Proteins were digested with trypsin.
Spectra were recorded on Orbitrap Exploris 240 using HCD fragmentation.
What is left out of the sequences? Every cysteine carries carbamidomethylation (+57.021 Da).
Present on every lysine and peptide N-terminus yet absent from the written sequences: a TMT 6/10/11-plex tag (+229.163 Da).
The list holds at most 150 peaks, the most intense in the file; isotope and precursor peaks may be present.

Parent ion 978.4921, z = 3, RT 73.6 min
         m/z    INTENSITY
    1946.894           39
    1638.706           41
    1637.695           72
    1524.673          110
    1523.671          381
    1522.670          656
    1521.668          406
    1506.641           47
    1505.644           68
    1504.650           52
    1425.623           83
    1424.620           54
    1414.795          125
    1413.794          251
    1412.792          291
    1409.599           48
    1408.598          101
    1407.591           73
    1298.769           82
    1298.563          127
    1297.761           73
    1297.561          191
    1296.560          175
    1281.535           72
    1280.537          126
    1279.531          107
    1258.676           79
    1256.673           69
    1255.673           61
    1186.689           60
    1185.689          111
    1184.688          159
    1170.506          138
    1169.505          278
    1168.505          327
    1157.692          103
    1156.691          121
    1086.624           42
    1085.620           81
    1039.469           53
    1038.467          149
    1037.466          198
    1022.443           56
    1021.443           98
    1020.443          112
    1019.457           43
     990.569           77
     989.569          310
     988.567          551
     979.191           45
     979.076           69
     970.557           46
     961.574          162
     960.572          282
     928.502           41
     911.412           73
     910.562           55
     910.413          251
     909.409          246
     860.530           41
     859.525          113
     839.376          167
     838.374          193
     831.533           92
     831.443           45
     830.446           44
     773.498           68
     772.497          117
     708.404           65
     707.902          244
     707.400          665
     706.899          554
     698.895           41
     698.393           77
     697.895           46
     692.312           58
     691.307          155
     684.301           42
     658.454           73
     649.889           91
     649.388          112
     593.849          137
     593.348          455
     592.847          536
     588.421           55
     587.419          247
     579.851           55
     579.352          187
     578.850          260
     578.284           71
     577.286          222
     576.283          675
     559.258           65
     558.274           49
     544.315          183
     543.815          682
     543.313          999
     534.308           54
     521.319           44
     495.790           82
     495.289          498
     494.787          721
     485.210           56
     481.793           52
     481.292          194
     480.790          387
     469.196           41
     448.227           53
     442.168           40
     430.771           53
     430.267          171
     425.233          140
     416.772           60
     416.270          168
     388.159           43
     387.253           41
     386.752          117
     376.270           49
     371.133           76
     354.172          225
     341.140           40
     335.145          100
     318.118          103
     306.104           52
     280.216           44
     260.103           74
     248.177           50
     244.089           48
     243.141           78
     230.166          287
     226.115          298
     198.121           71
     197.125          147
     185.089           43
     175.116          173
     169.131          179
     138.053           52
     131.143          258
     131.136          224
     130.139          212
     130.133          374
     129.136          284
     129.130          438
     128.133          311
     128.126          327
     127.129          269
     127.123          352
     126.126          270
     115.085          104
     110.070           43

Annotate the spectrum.
m/z 126.126: tag reporter
m/z 127.123: tag reporter
m/z 127.129: tag reporter
m/z 128.126: tag reporter
m/z 128.133: tag reporter
m/z 129.130: tag reporter
m/z 129.136: tag reporter
m/z 130.133: tag reporter
m/z 130.139: tag reporter
m/z 131.136: tag reporter
m/z 131.143: tag reporter
m/z 169.131: PV-CO internal
m/z 175.116: y1
m/z 197.125: PV internal
m/z 198.121: PQ-CO internal
m/z 226.115: PQ internal
m/z 230.166: whole tag
m/z 244.089: DQ internal
m/z 260.103: QM internal
m/z 318.118: y2-NH3
m/z 335.145: y2
m/z 341.140: DPQ internal
m/z 354.172: PQQ internal
m/z 386.752: b3++
m/z 387.253: b3++ iso1
m/z 388.159: QQM internal
m/z 425.233: PVLD internal
m/z 430.267: b4++
m/z 430.771: b4++ iso1
m/z 448.227: y3
m/z 469.196: DPQQ internal
m/z 485.210: PQQM internal
m/z 494.787: b5++
m/z 495.289: b5++ iso1
m/z 495.790: b5++ iso2
m/z 534.308: b6-H2O++
m/z 543.313: b6++
m/z 543.815: b6++ iso1
m/z 544.315: b6++ iso2
m/z 558.274: y4-H2O
m/z 559.258: y4-NH3
m/z 576.283: y4
m/z 577.286: y4 iso1
m/z 587.419: b1
m/z 588.421: b1 iso1
m/z 592.847: b7++
m/z 593.348: b7++ iso1
m/z 593.849: b7++ iso2
m/z 649.388: b8++
m/z 649.889: b8++ iso1
m/z 658.454: b2
m/z 684.301: PQQMQA internal
m/z 691.307: y5
m/z 692.312: y5 iso1
m/z 697.895: b9-H2O++
m/z 698.393: b9-NH3++
m/z 698.895: b9-NH3++ iso1
m/z 706.899: b9++
m/z 707.400: b9++ iso1
m/z 707.902: b9++ iso2
m/z 708.404: b9++ iso3
m/z 772.497: b3
m/z 773.498: b3 iso1
m/z 831.533: a4
m/z 838.374: y6
m/z 839.376: y6 iso1
m/z 859.525: b4
m/z 860.530: b4 iso1
m/z 909.409: y7
m/z 910.413: y7 iso1
m/z 911.412: y7 iso2
m/z 960.572: a5
m/z 961.574: a5 iso1
m/z 970.557: b5-H2O
m/z 988.567: b5
m/z 989.569: b5 iso1
m/z 990.569: b5 iso2
m/z 1019.457: y8-H2O
m/z 1020.443: y8-NH3
m/z 1021.443: y8-NH3 iso1
m/z 1022.443: y8-NH3 iso2
m/z 1037.466: y8
m/z 1038.467: y8 iso1
m/z 1039.469: y8 iso2
m/z 1085.620: b6
m/z 1086.624: b6 iso1
m/z 1156.691: a7
m/z 1157.692: a7 iso1
m/z 1168.505: y9
m/z 1169.505: y9 iso1
m/z 1170.506: y9 iso2
m/z 1184.688: b7
m/z 1185.689: b7 iso1
m/z 1186.689: b7 iso2
m/z 1279.531: y10-NH3
m/z 1280.537: y10-NH3 iso1
m/z 1281.535: y10-NH3 iso2
m/z 1296.560: y10
m/z 1297.561: y10 iso1
m/z 1297.761: b8
m/z 1298.563: y10 iso2
m/z 1298.769: b8 iso1
m/z 1407.591: y11-NH3
m/z 1408.598: y11-NH3 iso1
m/z 1409.599: y11-NH3 iso2
m/z 1412.792: b9
m/z 1413.794: b9 iso1
m/z 1414.795: b9 iso2
m/z 1424.620: y11
m/z 1425.623: y11 iso1
m/z 1504.650: y12-NH3
m/z 1505.644: y12-NH3 iso1
m/z 1506.641: y12-NH3 iso2
m/z 1521.668: y12
m/z 1522.670: y12 iso1
m/z 1523.671: y12 iso2
m/z 1524.673: y12 iso3

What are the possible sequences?
KANSEPVLDPQQMQAFDQLCR
Probability: 0.99
Other candidates: n/a

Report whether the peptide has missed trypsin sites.
Total missed: 1 (after K1).

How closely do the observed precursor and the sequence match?
m/z calculated: 978.5053. Resulting error: -13.5 ppm.

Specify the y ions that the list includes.
y1, y2, y3, y4, y5, y6, y7, y8, y9, y10, y11 and y12.

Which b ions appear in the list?
b1, b2, b3, b4, b5, b6, b7, b8 and b9.